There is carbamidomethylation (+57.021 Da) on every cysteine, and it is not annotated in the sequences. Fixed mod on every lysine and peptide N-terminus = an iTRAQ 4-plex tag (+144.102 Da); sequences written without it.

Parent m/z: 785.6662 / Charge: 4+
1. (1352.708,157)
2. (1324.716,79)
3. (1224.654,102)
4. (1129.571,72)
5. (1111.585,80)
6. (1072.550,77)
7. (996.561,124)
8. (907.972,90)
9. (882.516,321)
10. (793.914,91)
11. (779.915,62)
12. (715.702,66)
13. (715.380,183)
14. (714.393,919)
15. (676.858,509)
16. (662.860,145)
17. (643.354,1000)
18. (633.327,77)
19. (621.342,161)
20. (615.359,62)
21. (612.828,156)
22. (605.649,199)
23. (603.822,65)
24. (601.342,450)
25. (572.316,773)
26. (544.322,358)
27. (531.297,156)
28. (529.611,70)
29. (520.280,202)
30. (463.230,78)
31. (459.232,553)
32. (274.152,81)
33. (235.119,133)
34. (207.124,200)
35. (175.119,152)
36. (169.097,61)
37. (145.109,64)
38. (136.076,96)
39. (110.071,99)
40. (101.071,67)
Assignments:
  175.119 y1
  544.322 y4
  601.342 y5
  882.516 y8
  996.561 y9
  1111.585 y10
  531.297 b8(2+)
  1224.654 b9
  612.828 b9(2+)
  1352.708 b10
  676.858 b10(2+)
  793.914 b12(2+)
  529.611 b12(3+)
  907.972 b14(2+)
  605.649 b14(3+)
  1072.550 b17(2+)
  1129.571 b18(2+)
  603.822 b9-18(2+)
  1324.716 a10
  169.097 internal PA
  207.124 internal PH-28
  235.119 internal PH
  463.230 internal PHLD
  101.071 immonium Q
  110.071 immonium H
  136.076 immonium Y
  145.109 intact tag
Interpretation: SNYRPLVSYQPHLDTLDNPAIGQQIR, fairly confident, 90%
Mods: only the fixed ones | Molecular formula: C136[13C]3H219N40[15N]O42 | Precursor error: +0.8 ppm | Explained intensity: 49% | Bond coverage: 11 of 25 | Organism: Mus musculus | Neutral mass: 3138.636 Da

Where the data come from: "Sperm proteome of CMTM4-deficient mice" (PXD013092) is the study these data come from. The specimen is from Mus musculus. The sample: material: sperm; itraq mix: Cmtm4 knockout and wild type. Digestion of the proteins employed trypsin. Spectrometer: Q Exactive.